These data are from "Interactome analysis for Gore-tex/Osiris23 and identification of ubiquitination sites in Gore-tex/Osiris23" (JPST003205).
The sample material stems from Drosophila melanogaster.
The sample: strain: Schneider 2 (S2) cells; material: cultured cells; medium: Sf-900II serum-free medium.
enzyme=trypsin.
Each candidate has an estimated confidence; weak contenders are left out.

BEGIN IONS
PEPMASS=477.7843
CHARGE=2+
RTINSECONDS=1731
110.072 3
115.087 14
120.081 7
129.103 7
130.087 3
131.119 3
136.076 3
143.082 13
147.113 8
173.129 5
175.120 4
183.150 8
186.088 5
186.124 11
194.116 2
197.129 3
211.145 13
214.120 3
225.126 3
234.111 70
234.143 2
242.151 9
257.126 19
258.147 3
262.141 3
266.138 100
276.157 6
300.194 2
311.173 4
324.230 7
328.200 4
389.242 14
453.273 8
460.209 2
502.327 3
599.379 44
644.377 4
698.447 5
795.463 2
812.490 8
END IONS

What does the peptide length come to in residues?
9 residues long.

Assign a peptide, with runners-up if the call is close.
1) AANVPILEK - 99%

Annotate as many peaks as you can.
147.11 (y1), 276.16 (y2), 389.24 (y3), 502.33 (y4), 599.38 (y5), 300.19 (y5^2), 698.45 (y6), 812.49 (y7), 143.08 (b2), 257.13 (b3), 129.10 (y1-H2O), 130.09 (y1-NH3), 258.15 (y2-H2O), 795.46 (y7-NH3), 115.09 (a2), 311.17 (int NVP), 324.23 (int PIL), 453.27 (int PILE)